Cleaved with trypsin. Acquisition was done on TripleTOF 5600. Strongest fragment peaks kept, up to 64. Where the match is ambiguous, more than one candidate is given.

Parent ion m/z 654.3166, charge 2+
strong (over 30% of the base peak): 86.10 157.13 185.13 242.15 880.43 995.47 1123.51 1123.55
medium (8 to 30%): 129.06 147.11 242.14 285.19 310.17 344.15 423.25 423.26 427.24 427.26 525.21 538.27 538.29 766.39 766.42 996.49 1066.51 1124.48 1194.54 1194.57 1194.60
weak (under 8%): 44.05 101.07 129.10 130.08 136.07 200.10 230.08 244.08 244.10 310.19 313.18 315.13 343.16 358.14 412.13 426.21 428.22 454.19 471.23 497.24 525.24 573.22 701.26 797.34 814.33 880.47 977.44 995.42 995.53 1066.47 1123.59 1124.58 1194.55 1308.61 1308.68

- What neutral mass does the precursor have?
  Using (m/z − 1.00728) × 2, the mass is 1306.619 Da.

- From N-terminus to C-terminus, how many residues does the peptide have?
  Number of residues: 12.

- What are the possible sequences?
  LAGADNLDDLYK, secure, 99%

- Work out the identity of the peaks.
  147.11 = y(1)+, 310.17 = y(2)+, 423.26 = y(3)+, 538.29 = y(4)+, 766.39 = y(6)+, 880.43 = y(7)+, 995.47 = y(8)+, 1066.51 = y(9)+, 1123.51 = y(10)+, 1194.57 = y(11)+, 185.13 = b(2)+, 242.15 = b(3)+, 313.18 = b(4)+, 428.22 = b(5)+, 129.10 = y(1)-H2O+, 130.08 = y(1)-NH3+, 977.44 = y(8)-H2O+, 525.24 = b(6)-NH3+, 157.13 = a(2)+, 285.19 = a(4)+, 101.07 = internal AG-CO, 129.06 = internal AG, 200.10 = internal AGA, 230.08 = internal DN, 244.10 = internal GAD, 315.13 = internal AGAD, 343.16 = internal DNL, 344.15 = internal LDD, 358.14 = internal GADN, 86.10 = imm. L/I, 136.07 = imm. Y